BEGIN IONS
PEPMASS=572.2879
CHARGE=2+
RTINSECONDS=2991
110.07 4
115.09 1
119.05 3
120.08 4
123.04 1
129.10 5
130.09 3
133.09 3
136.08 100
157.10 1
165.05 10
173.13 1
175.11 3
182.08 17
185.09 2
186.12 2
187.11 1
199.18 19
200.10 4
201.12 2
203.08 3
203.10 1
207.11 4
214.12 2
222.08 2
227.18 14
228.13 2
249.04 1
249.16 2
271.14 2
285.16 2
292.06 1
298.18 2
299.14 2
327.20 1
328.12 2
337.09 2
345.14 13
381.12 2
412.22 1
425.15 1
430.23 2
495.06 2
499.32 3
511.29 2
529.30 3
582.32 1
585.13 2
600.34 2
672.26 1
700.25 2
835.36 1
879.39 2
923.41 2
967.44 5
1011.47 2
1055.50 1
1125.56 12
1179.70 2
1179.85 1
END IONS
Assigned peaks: 182.08: y1 | 345.14: y2 | 203.10: b2 | 430.23: b4 | 529.30: b5 | 600.34: b6 | 185.09: b2-H2O | 298.18: b3-H2O | 412.22: b4-H2O | 511.29: b5-H2O | 582.32: b6-H2O | 175.11: a2 | 186.12: internal NV-CO | 200.10: internal AQ | 214.12: internal NV | 228.13: internal LN | 271.14: internal AQA | 285.16: internal NVA | 327.20: internal LNV | 136.08: imm. Y
Sequences that fit:
* TTLNVAQAYY [very strong, 99%]
PTMs: none | Monoisotopic mass: 1142.5608 Da | Precursor mass error: +0.4 ppm | Explained intensity: 55% | Cleavages seen: 6 of 9 | Protein: Unconventional myosin-Ib (MYO1B, O43795) | Protein positions: 338-347 | Taxon: Homo sapiens | Precursor neutral mass: 1142.561 Da | Order not fixed by the main ion series: L3-N4, Q7-A8

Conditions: The sample material stems from Homo sapiens. The sample: material: lung tumor tissue; clinical group: non-small cell lung carcinoma; extract: MHC class I immunoprecipitation (W6/32), eluted peptides. Peptides analyzed as is, no protease digest. Source instrument: orbitrap.